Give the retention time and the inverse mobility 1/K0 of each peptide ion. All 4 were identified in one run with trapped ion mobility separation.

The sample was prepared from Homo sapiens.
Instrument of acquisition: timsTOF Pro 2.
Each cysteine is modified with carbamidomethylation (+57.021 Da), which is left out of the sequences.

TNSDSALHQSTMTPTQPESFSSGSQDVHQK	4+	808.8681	48.1	1.037
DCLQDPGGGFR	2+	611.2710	49.4	0.915
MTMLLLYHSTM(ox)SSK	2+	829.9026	63.3	1.165
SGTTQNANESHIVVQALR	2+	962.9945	49.6	1.205